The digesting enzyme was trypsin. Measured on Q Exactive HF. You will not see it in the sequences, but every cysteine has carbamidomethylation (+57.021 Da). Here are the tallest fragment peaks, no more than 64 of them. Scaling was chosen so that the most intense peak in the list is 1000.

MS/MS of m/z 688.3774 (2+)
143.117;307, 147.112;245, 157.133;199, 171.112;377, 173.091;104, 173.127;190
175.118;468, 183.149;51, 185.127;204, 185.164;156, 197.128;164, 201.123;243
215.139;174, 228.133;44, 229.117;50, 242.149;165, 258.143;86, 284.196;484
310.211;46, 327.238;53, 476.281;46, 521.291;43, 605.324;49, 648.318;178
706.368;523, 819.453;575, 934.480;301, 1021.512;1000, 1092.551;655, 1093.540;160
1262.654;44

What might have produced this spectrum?
1. LGLASDLTESTLR (confident)

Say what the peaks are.
143.12 a_2+; 157.13 int. LA-CO; 171.11 b_2+; 175.12 y_1+; 185.13 int. LA; 197.13 int. LT-H2O; 201.12 int. DL-CO; 215.14 int. LT; 229.12 int. DL; 242.15 int. GLA; 284.20 b_3+; 476.28 y_4+; 605.32 y_5+; 706.37 y_6+; 819.45 y_7+; 934.48 y_8+; 1021.51 y_9+; 1092.55 y_10+; 1262.65 y_12+

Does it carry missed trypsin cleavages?
No missed cleavages.